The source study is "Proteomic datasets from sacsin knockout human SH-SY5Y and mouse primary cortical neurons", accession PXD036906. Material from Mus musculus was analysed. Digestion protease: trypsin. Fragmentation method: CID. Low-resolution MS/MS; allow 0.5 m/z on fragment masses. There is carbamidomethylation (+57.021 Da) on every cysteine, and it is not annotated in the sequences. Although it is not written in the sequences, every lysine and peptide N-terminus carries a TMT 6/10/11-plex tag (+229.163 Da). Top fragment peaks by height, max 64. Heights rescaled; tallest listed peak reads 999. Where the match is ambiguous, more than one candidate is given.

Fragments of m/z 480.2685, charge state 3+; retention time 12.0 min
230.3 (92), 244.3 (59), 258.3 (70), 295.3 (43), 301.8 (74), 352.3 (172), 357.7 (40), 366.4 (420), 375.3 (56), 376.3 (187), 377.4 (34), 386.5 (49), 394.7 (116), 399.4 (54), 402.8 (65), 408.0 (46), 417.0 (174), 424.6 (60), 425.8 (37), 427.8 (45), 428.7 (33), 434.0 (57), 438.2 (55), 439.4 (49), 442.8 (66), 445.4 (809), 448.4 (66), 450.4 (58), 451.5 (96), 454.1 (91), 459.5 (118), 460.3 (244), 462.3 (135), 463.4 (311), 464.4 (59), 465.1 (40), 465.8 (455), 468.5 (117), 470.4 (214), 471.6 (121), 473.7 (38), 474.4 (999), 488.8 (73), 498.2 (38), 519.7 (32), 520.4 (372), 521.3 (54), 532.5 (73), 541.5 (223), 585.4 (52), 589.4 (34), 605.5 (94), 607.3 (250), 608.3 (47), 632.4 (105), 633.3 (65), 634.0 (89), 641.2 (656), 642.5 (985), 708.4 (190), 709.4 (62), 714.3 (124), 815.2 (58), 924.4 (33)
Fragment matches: 376.3 is y_1 +K | 463.4 is y_2 +S | 520.4 is y_3 +G | 607.3 is y_4 +S | 708.4 is y_5 +T | 924.4 is y_7 +SE | 366.4 is b_4(2+) | 417.0 is b_5(2+) +T | 460.3 is b_6(2+) +S | 488.8 is b_7(2+) +G | 532.5 is b_8(2+) +S | 451.5 is b_6-H2O(2+) | 474.4 is p-H2O(3+) | 377.4 is y_1 M+1 | 464.4 is y_2 M+1 | 521.3 is y_3 M+1 | 608.3 is y_4 M+1 | 709.4 is y_5 M+1
Top hit: RESETSGSK - confident, 99%
Mass error: +0.5 ppm; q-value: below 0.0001; From protein: Rho GTPase-activating protein 21 (Arhgap21, Q6DFV3); Position in protein: 1454-1462; Species: Mus musculus; Precursor neutral mass: 1437.784 Da